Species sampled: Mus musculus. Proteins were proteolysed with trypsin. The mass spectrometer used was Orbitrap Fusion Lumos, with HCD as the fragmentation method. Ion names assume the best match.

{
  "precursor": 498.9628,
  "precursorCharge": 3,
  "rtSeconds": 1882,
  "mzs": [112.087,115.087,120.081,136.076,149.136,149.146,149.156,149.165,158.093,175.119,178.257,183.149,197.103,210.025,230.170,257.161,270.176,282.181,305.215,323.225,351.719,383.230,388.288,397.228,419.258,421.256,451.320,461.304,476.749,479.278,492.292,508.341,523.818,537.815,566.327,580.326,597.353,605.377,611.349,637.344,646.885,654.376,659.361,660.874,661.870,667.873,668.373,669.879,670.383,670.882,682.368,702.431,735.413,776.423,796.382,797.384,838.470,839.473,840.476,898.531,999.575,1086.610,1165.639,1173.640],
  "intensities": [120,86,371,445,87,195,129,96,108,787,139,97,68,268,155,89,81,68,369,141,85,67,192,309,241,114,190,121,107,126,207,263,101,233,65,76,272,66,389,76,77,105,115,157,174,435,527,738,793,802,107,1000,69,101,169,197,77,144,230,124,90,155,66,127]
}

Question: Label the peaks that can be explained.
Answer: y1+ +R (175.119), y3+ +FV (421.256), y4+ +A (492.292), y5+ +I (605.377), y6+ +P (702.431), y6++ (351.719), b2+ +(+304.21)-SS (479.278), b3+ +T (580.326), b4+ +G (637.344), b5++ +R (397.228), b8++ +PIA (537.815), b9++ +F (611.349), y1-NH3+ (158.093), y2-NH3+ (257.161), y8-NH3+ (898.531), y9-NH3+ (999.575), y10-NH3+ (1086.610), b5-NH3+ (776.423), int. PIA (282.181), R-NH3 immonium (112.087), F immonium (120.081), cleaved tag (305.215)

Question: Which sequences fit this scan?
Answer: (+304.21)-SSTGRPIAFVR (prob. 0.99)

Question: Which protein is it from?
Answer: SRA stem-loop-interacting RNA-binding protein, mitochondrial (Slirp, Q9D8T7), residues 14 to 24.

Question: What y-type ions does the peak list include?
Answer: y1, y3, y4, y5 and y6.

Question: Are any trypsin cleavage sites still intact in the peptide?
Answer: There are none.

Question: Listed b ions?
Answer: b2, b3, b4, b5, b8 and b9.